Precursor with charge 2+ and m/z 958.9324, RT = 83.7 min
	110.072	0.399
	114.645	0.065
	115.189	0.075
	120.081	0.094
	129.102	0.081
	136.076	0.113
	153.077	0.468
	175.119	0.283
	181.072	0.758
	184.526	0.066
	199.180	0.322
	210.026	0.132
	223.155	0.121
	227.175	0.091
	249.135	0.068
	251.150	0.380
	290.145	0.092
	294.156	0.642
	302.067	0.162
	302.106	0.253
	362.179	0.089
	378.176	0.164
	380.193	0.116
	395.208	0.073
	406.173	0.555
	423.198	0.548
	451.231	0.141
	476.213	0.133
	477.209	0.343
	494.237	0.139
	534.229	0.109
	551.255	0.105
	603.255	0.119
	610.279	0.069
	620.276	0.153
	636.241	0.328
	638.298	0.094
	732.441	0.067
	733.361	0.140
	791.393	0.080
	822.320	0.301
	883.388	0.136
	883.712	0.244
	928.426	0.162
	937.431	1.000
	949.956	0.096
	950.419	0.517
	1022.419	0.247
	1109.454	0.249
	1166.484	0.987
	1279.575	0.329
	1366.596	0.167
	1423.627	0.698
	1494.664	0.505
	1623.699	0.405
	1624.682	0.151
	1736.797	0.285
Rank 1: [Carbamyl]-HLEAGSLGSSLWC[Carbamidomethyl]GEDR
Conf.: fairly confident, 90%
Mass error: +1.0 ppm
Intensity explained: 61%
Bonds covered: 14 of 16
Order taken from the database: S10-L11, G14-E15
Ion assignments:
	110.072	0.399 [immonium H]
	114.645	0.065 [?]
	115.189	0.075 [?]
	120.081	0.094 [?]
	129.102	0.081 [?]
	136.076	0.113 [?]
	153.077	0.468 [a1+]
	175.119	0.283 [y1+]
	181.072	0.758 [b1+]
	184.526	0.066 [?]
	199.180	0.322 [?]
	210.026	0.132 [?]
	223.155	0.121 [?]
	227.175	0.091 [?]
	249.135	0.068 [?]
	251.150	0.380 [?]
	290.145	0.092 [y2+]
	294.156	0.642 [b2+]
	302.067	0.162 [?]
	302.106	0.253 [?]
	362.179	0.089 [?]
	378.176	0.164 [?]
	380.193	0.116 [?]
	395.208	0.073 [a3+]
	406.173	0.555 [?]
	423.198	0.548 [b3+]
	451.231	0.141 [?]
	476.213	0.133 [y4+]
	477.209	0.343 [?]
	494.237	0.139 [b4+]
	534.229	0.109 [?]
	551.255	0.105 [b5+]
	603.255	0.119 [?]
	610.279	0.069 [?]
	620.276	0.153 [b6-H2O+]
	636.241	0.328 [y5+]
	638.298	0.094 [b6+]
	732.441	0.067 [?]
	733.361	0.140 [b7-H2O+]
	791.393	0.080 [?]
	822.320	0.301 [y6+]
	883.388	0.136 [?]
	883.712	0.244 [?]
	928.426	0.162 [?]
	937.431	1.000 [?]
	949.956	0.096 [?]
	950.419	0.517 [prec-NH3++]
	1022.419	0.247 [y8+]
	1109.454	0.249 [y9+]
	1166.484	0.987 [y10+]
	1279.575	0.329 [y11+]
	1366.596	0.167 [y12+]
	1423.627	0.698 [y13+]
	1494.664	0.505 [y14+]
	1623.699	0.405 [y15+]
	1624.682	0.151 [?]
	1736.797	0.285 [y16+]

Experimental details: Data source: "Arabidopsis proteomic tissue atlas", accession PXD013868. The analysed material came from Arabidopsis thaliana. Sample conditions: strain: Columbia-0; genotype: wild type. Proteins were subjected to digestion with trypsin. The spectra come from Q Exactive HF, and fragmentation was by HCD.